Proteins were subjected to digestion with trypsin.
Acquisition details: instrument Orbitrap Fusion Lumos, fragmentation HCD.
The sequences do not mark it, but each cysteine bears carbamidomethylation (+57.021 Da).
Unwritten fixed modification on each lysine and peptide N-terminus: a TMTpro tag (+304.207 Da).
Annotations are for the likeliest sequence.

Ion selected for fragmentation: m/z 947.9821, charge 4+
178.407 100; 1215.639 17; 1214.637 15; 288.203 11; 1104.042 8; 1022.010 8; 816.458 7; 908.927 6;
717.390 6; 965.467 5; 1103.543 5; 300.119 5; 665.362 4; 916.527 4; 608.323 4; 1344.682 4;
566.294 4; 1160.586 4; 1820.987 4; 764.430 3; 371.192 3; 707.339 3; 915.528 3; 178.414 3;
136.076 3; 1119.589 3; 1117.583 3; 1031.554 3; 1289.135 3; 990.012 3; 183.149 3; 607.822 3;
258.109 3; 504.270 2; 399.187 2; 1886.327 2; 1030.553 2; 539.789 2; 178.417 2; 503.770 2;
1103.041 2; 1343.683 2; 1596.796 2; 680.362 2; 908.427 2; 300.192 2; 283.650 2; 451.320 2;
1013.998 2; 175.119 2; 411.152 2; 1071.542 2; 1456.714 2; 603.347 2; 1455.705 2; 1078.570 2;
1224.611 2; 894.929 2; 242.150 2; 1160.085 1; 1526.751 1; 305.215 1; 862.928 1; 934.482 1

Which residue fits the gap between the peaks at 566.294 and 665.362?
Between the peaks lies a gap of 99.068, matching valine (V), for which the residue mass is 99.068.

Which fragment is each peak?
175.119 (y1 +R); 288.203 (y2 +L); 603.347 (y5 +SLD); 717.390 (y6 +N); 816.458 (y7 +V); 915.528 (y8 +V); 1030.553 (y9 +D); 1117.583 (y10 +S); 1214.637 (y11 +P); 607.822 (y11++); 1343.683 (y12 +E); 566.294 (b2 +NM(ox)); 665.362 (b3 +V); 764.430 (b4 +V); 908.427 (b13++); 1103.041 (b16++ +IIY); 1160.586 (y20-NH3++); 300.119 (int(PSD)); 371.192 (int(IQE)); 399.187 (int(PSDV)); 136.076 (immonium Y); 305.215 (intact tag); 1031.554 (y9 iso1); 1103.543 (b16++ iso1); 1104.042 (b16++ iso2); 1215.639 (y11 iso1)

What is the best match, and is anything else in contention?
NM(ox)VVNQAQSCPEHIIYIQEPSDVVNSLDLR
Match confidence: firm, 99%

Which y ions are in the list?
y1, y2, y5, y6, y7, y8, y9, y10, y11 and y12.